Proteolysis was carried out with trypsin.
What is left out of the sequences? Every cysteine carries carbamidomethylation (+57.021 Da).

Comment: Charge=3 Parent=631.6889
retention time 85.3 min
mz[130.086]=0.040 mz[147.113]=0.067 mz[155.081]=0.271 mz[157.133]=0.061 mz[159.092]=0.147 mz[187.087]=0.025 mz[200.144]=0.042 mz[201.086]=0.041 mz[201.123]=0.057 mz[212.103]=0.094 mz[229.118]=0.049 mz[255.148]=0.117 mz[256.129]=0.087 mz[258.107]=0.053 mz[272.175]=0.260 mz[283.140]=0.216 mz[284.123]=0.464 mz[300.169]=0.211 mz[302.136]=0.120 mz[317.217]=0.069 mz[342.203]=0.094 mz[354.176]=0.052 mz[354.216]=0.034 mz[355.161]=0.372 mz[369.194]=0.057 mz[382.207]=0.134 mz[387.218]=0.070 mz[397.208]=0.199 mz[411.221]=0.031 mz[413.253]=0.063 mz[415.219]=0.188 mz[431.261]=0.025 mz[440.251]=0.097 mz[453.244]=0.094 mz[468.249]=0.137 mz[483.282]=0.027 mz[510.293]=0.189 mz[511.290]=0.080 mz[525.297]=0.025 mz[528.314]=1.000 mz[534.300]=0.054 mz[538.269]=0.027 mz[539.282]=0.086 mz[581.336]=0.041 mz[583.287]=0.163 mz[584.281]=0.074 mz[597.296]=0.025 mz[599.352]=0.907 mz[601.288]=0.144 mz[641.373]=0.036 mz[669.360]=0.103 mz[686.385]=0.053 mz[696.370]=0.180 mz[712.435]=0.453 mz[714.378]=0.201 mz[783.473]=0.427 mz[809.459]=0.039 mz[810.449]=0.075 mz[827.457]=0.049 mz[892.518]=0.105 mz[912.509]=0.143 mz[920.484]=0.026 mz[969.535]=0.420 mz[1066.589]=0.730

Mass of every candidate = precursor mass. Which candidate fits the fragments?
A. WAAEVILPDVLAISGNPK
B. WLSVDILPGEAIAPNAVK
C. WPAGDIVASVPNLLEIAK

B, that is, WLSVDILPGEAIAPNAVK.

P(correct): 99%
Peak annotations:
130.086,y1-NH3+
147.113,y1+
155.081,int(PG)
159.092,immonium W
201.086,int(EA)
201.123,int(LS)
212.103,int(PN)
229.118,int(DI)
258.107,int(GEA)
272.175,a2+
283.140,int(APN)
284.123,int(PGE)
300.169,b2+
302.136,int(SVD)
317.217,y3+
342.203,int(DIL)
354.176,int(APNA)
355.161,int(PGEA)
369.194,b3-H2O+
382.207,int(PNAV)
397.208,int(LPGE)
413.253,y4-H2O+
415.219,int(LSVD)
431.261,y4+
511.290,y5-NH3+
528.314,y5+
539.282,int(PGEAIA)
581.336,y12-H2O++
583.287,b5-H2O+
599.352,y6+
686.385,a6+
696.370,b6-H2O+
712.435,y7+
714.378,b6+
783.473,y8+
809.459,b7-H2O+
827.457,b7+
912.509,y9+
969.535,y10+
1066.589,y11+